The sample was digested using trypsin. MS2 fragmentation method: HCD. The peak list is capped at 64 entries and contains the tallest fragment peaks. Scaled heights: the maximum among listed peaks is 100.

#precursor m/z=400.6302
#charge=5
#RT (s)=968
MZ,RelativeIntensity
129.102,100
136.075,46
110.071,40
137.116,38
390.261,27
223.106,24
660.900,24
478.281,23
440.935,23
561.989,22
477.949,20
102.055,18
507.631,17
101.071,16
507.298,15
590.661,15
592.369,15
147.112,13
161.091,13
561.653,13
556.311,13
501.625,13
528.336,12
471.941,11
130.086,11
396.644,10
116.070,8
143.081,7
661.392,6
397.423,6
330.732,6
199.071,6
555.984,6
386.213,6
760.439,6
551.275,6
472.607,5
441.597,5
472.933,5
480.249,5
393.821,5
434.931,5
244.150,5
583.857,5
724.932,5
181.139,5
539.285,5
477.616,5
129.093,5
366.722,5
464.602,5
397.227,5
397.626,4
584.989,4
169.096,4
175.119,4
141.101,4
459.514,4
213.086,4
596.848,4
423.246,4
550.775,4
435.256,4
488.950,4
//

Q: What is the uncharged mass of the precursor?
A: Taking the proton mass 1.00728 off the m/z and then multiplying by 5 gives 1998.115 Da.

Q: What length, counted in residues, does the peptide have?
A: Residue count: 16.

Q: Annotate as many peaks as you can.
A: imm Q 101.071, imm H 110.071, y1-H2O 129.102, y1-NH3 130.086, imm Y 136.075, y1 147.112, parent-NH3^5 397.227, parent-NH3^5 iso1 397.423, parent-NH3^5 iso2 397.626, y10^3 440.935, b4 480.249, y12^3 507.298, y12^3 iso1 507.631, y8^2 528.336, b5 551.275, y13^3 561.653, y13^3 iso1 561.989, y9-NH3^2 583.857, y14^3 590.661, y9^2 592.369, y10^2 660.900, y11^2 724.932, y12^2 760.439

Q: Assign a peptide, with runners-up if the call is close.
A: KTSYAQHQQVRQIRKK
P(correct): 99%

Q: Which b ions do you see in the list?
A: b4 and b5.

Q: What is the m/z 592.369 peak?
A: The signal at m/z 592.369 corresponds to y9^2, namely the last 9 residues (QQVRQIRKK), charge 2+.

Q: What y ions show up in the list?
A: y1, y8, y9, y10, y11, y12, y13 and y14.

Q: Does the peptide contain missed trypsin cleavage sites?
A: Missed cleavages: 4; C-terminal to K1, R11, R14 and K15.